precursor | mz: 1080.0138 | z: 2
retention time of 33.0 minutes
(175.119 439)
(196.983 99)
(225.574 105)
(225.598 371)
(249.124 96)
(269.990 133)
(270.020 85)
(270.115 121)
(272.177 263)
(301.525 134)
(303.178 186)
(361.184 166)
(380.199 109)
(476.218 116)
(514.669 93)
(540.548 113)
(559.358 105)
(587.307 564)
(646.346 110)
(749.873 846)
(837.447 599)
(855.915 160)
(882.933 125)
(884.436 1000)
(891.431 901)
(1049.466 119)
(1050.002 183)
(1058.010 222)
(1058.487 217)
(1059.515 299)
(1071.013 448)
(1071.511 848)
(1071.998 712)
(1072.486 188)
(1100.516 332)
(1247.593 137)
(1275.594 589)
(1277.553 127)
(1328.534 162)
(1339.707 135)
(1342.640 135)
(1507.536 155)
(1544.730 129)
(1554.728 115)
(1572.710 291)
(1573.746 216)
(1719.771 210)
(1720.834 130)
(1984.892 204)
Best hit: FTEAPDRLESEPAEFHQR
How sure: 0.99
Mods: none; Monoisotopic mass: 2158.0079 Da; Precursor mass error: +2.4 ppm; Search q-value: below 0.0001; Protein: Thymidylate kinase (tmk, A0ABY6IA16); Stretches of unproven order: F1-T2, P5-D6, L8-E9, S10-E11, P12-E14
Fragment matches: {"884.436": "y7", "891.431": "y15(2+)", "1071.511": "precursor-NH3(2+)", "749.873": "y12(2+)", "1275.594": "b11", "587.307": "y4", "1071.013": "precursor-H2O(2+)", "175.119": "y1", "1100.516": "y9", "1059.515": "b9", "1572.710": "b14", "1719.771": "b15", "1984.892": "b17", "303.178": "y2", "855.915": "y14(2+)", "1247.593": "a11", "1342.640": "y11", "1544.730": "a14", "1554.728": "b14-H2O", "249.124": "b2"}

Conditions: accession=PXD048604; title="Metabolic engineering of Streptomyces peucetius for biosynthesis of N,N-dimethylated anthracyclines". Species sampled: Streptomyces peucetius subsp. caesius. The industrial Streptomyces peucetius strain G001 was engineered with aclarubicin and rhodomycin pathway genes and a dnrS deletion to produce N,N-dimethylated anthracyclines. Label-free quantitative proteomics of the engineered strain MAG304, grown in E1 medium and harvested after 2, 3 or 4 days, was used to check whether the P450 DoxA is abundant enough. The proteins had been digested by trypsin. Instrument: Q Exactive HF, HCD.